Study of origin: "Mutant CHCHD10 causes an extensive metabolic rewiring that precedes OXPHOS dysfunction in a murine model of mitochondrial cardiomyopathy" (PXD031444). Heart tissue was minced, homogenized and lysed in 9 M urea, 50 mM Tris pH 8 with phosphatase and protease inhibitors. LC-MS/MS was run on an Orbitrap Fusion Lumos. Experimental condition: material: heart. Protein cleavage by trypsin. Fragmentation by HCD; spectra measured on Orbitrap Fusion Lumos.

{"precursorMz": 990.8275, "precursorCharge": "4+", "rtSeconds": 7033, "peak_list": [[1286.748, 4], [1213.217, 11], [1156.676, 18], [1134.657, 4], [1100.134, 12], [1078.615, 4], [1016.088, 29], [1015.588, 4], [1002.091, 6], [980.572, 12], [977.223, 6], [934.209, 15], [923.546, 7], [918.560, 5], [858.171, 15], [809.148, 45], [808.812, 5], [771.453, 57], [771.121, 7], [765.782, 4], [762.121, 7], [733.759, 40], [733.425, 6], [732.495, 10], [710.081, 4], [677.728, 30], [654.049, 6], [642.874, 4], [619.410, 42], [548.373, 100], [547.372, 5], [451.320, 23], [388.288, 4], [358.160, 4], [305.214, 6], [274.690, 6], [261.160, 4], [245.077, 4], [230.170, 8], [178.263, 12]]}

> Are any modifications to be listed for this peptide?
Yes, it bears a TMTpro tag on the N-terminus, a TMTpro tag on K1, a TMTpro tag on K8 and a TMTpro tag on K25.

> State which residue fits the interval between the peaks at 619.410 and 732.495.
Delta = 113.085; match: leucine or isoleucine (L/I) (residue mass 113.084).

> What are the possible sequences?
{"(tmtpro)-K(tmtpro)AFEEAEK(tmtpro)NAPAIIFIDELDAIAPK(tmtpro)": 0.99}

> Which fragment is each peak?
245.077	int DE
261.160	int IF
274.690	y2²⁺
305.214	tag ion
358.160	int IDE
451.320	y1
548.373	y2
619.410	y3
642.874	b6²⁺
654.049	b9³⁺
677.728	b10³⁺
710.081	b11³⁺
732.495	y4
733.759	b12³⁺
771.453	b13³⁺
809.148	b14³⁺
858.171	b15³⁺
918.560	y6
923.546	b8²⁺
934.209	b17³⁺
977.223	b18³⁺
980.572	b9²⁺
1016.088	b10²⁺
1100.134	b12²⁺
1156.676	b13²⁺
1213.217	b14²⁺
1286.748	b15²⁺

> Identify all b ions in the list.
b6, b8, b9, b10, b11, b12, b13, b14, b15, b17 and b18.

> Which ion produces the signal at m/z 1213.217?
At m/z 1213.217 the ion is b14²⁺, which denotes the first 14 residues (KAFEEAEKNAPAII), charge 2+.